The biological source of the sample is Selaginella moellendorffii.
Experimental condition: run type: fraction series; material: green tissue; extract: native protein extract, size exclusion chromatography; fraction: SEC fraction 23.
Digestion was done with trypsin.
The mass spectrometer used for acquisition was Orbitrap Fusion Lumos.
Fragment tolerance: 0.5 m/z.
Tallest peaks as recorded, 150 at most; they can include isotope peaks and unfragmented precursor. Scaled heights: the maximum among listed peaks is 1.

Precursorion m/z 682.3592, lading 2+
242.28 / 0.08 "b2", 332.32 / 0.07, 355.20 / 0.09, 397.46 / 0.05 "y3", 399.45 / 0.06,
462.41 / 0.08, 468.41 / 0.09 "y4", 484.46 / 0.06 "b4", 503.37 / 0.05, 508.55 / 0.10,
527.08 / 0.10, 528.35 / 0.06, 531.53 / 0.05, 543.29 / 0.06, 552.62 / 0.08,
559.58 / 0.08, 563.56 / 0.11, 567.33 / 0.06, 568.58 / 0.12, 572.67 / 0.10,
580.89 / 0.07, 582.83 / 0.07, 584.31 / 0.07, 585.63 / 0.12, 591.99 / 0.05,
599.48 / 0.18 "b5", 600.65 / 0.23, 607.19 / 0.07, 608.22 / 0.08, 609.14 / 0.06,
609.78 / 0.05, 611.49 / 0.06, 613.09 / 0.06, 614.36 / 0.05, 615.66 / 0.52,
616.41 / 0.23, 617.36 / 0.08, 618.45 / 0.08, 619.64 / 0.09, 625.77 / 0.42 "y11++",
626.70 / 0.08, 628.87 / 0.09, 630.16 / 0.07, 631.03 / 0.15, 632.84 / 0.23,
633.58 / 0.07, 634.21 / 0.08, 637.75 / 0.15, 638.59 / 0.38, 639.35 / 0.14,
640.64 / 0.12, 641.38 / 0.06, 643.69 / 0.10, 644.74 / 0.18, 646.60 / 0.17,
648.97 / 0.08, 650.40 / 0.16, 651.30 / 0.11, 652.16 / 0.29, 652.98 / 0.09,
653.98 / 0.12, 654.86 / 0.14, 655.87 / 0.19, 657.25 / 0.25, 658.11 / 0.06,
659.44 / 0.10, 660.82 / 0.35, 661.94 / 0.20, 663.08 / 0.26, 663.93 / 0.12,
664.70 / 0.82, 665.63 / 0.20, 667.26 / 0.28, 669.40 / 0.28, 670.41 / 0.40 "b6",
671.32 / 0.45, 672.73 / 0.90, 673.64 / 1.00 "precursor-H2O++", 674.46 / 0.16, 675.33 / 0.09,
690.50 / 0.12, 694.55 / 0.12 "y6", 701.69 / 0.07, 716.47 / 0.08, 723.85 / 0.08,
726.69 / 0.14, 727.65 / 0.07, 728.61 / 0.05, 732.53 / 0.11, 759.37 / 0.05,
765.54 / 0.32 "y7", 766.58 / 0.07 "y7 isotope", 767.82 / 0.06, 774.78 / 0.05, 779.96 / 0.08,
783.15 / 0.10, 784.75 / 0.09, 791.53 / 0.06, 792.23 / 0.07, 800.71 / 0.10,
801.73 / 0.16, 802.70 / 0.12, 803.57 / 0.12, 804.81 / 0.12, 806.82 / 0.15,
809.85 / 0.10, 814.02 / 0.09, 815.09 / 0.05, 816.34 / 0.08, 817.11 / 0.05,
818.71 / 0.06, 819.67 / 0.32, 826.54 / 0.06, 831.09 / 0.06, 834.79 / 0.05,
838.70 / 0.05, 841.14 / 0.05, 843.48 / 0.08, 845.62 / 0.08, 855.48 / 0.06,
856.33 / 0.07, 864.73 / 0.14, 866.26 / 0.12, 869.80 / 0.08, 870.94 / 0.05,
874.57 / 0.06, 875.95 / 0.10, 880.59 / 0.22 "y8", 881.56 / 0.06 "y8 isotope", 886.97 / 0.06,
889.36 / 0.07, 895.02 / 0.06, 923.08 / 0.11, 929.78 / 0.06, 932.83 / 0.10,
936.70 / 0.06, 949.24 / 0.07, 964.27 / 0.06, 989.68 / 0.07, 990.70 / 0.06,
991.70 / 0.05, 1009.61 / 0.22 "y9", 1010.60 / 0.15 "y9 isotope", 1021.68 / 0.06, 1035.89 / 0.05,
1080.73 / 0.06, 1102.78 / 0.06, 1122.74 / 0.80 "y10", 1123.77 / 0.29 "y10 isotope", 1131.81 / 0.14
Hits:
1. IKLEDAPEAYSK [99%]
Elemental formula: C61H98N14O21; Theoretical neutral mass: 1362.7031 Da; Backbone bonds with an ion: 8 of 11; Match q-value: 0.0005